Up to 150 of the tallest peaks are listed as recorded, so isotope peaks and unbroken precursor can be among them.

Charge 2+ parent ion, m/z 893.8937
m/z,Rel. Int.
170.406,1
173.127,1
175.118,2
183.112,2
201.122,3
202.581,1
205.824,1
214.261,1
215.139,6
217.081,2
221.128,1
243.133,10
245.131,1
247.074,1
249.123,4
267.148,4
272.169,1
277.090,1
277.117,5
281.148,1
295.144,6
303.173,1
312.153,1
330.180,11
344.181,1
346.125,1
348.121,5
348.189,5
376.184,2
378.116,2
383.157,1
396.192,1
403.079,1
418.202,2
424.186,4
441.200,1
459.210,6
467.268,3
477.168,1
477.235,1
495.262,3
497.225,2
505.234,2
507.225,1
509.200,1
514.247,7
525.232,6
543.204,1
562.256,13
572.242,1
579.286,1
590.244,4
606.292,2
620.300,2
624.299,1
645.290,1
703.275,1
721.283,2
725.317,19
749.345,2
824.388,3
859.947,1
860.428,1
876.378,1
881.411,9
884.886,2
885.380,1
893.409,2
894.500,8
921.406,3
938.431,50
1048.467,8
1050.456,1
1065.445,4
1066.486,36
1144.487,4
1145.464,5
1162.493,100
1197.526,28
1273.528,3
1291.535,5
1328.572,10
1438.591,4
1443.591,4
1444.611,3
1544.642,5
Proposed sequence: LETDMMQGGVYGSGGER, secure, 99%
Elemental formula: C72H115N21O28S2; Theoretical neutral mass: 1785.7662 Da; Mass error: +3.7 ppm; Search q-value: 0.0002; Organism: Homo sapiens; Specificity: one end was not made by the enzyme
Annotated peaks: 175.118 y(1); 215.139 a(2); 217.081 internal TD; 243.133 b(2); 247.074 internal DM; 344.181 b(3); 346.125 internal ETD; 348.121 internal TDM; 378.116 internal DMM; 418.202 y(4); 459.210 b(4); 505.234 y(5); 525.232 y(11)-NH3(2+); 562.256 y(6); 572.242 b(5)-H2O; 590.244 b(5); 703.275 b(6)-H2O; 721.283 b(6); 725.317 y(7); 824.388 y(8); 881.411 y(9); 884.886 prec-H2O(2+); 885.380 prec-H2O(2+) iso1; 921.406 y(10)-NH3; 938.431 y(10); 1048.467 y(11)-H2O; 1066.486 y(11); 1197.526 y(12); 1328.572 y(13); 1443.591 y(14); 1544.642 y(15)

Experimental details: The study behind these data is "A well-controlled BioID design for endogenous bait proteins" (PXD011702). Sample from Homo sapiens. The sample: strain: HCT116; material: cells; treatment: doxorubicin and biotin; dose: doxorubicin 1 µM; biotin 50 µM; time: 24 h; medium: McCoy's 5A with dialyzed FBS; extract: streptavidin enrichment of biotinylated proteins. Cleavage enzyme: trypsin. Instrument = Q Exactive. Where isotope peaks gave a fragment's charge, it was converted to its singly charged m/z.